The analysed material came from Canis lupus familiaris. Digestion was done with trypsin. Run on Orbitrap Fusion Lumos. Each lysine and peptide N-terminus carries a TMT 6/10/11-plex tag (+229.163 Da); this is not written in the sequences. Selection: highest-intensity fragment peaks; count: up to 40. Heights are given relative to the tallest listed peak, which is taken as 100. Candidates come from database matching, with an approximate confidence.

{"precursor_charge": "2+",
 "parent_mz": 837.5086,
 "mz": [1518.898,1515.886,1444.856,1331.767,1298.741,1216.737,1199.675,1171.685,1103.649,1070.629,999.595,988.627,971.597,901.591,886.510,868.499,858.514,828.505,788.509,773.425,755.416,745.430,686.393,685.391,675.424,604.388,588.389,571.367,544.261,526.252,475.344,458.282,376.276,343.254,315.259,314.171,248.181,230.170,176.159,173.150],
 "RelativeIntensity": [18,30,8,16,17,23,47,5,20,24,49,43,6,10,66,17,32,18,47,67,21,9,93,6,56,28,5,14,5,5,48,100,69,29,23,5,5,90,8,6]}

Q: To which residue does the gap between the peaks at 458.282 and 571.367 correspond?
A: It works out to 113.085, which fits leucine or isoleucine (L/I) (residue mass 113.084).

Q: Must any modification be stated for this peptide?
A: No modification to report.

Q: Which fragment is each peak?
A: 458.282 b2, 686.393 b4, 230.170 cleaved tag, 376.276 y1, 773.425 b5, 886.510 b6, 675.424 y4, 999.595 b7, 475.344 y2, 1199.675 b9, 788.509 y5, 988.627 y7, 858.514 a6, 343.254 b1, 604.388 y3, 1070.629 b8, 315.259 a1, 1216.737 y9, 755.416 b5-H2O, 1103.649 y8, 828.505 prec-H2O(2+), 1298.741 b10, 868.499 b6-H2O, 1331.767 y10, 571.367 b3, 901.591 y6, 745.430 a5, 971.597 y7-NH3, 314.171 IAE internal, 1171.685 a9

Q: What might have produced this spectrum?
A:
- LDLDSIIAEVK | almost certain

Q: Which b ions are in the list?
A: b1, b2, b3, b4, b5, b6, b7, b8, b9 and b10.

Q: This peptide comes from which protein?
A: Keratin, type II cytoskeletal 5 (KRT5, P13647, Homo sapiens), residues 333 to 343 (shared; other genes: 20).

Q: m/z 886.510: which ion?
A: m/z: 886.510 | Ion: b6 | Description: the first 6 residues (LDLDSI), charge 1+

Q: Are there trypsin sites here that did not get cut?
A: Missed sites: 0.